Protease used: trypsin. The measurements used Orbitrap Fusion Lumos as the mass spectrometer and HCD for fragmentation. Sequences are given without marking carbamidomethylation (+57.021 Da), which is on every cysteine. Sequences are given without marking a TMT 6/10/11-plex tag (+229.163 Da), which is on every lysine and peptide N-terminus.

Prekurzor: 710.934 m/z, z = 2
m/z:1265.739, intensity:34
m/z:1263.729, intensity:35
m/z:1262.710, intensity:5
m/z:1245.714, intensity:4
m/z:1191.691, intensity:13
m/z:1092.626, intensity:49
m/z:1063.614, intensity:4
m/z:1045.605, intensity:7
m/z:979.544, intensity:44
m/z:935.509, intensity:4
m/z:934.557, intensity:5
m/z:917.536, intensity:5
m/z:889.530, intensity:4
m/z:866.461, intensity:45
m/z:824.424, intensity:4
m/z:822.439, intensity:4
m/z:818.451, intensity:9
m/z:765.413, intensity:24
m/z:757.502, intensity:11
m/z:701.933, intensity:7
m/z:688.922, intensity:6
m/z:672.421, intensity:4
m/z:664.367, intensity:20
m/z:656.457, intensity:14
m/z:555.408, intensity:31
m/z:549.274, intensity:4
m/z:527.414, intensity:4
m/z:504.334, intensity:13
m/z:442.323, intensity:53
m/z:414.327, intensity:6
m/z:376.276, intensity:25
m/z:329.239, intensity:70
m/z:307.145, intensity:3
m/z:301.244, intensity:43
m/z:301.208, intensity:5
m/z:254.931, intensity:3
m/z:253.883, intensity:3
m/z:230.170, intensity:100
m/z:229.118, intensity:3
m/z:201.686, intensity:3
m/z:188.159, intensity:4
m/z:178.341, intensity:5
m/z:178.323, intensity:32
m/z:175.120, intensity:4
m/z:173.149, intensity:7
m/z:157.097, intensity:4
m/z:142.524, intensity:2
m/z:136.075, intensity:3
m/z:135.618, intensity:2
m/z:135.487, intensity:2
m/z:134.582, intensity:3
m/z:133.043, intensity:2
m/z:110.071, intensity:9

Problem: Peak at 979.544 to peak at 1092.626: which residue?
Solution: Gap 113.082: leucine or isoleucine (L/I), residue mass 113.084.

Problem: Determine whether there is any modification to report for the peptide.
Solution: Yes, this peptide carries oxidation on M3.

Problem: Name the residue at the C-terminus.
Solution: K, that is, lysine.

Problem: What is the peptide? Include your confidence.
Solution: VIM(ox)SLQQK (fairly confident)

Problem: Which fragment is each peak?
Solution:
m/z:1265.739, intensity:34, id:?
m/z:1263.729, intensity:35, id:?
m/z:1262.710, intensity:5, id:?
m/z:1245.714, intensity:4, id:?
m/z:1191.691, intensity:13, id:?
m/z:1092.626, intensity:49, id:y7
m/z:1063.614, intensity:4, id:?
m/z:1045.605, intensity:7, id:?
m/z:979.544, intensity:44, id:y6
m/z:935.509, intensity:4, id:?
m/z:934.557, intensity:5, id:?
m/z:917.536, intensity:5, id:b6
m/z:889.530, intensity:4, id:?
m/z:866.461, intensity:45, id:?
m/z:824.424, intensity:4, id:?
m/z:822.439, intensity:4, id:?
m/z:818.451, intensity:9, id:?
m/z:765.413, intensity:24, id:?
m/z:757.502, intensity:11, id:?
m/z:701.933, intensity:7, id:precursor-H2O 2+
m/z:688.922, intensity:6, id:?
m/z:672.421, intensity:4, id:?
m/z:664.367, intensity:20, id:?
m/z:656.457, intensity:14, id:?
m/z:555.408, intensity:31, id:?
m/z:549.274, intensity:4, id:?
m/z:527.414, intensity:4, id:?
m/z:504.334, intensity:13, id:y2
m/z:442.323, intensity:53, id:b2
m/z:414.327, intensity:6, id:a2
m/z:376.276, intensity:25, id:y1
m/z:329.239, intensity:70, id:b1
m/z:307.145, intensity:3, id:?
m/z:301.244, intensity:43, id:a1
m/z:301.208, intensity:5, id:?
m/z:254.931, intensity:3, id:?
m/z:253.883, intensity:3, id:?
m/z:230.170, intensity:100, id:cleaved tag
m/z:229.118, intensity:3, id:?
m/z:201.686, intensity:3, id:?
m/z:188.159, intensity:4, id:?
m/z:178.341, intensity:5, id:?
m/z:178.323, intensity:32, id:?
m/z:175.120, intensity:4, id:?
m/z:173.149, intensity:7, id:?
m/z:157.097, intensity:4, id:?
m/z:142.524, intensity:2, id:?
m/z:136.075, intensity:3, id:?
m/z:135.618, intensity:2, id:?
m/z:135.487, intensity:2, id:?
m/z:134.582, intensity:3, id:?
m/z:133.043, intensity:2, id:?
m/z:110.071, intensity:9, id:?

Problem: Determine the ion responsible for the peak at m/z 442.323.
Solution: m/z 442.323 is due to b2, that is, the first 2 residues (VI), charge 1+.

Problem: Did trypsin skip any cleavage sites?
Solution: Zero.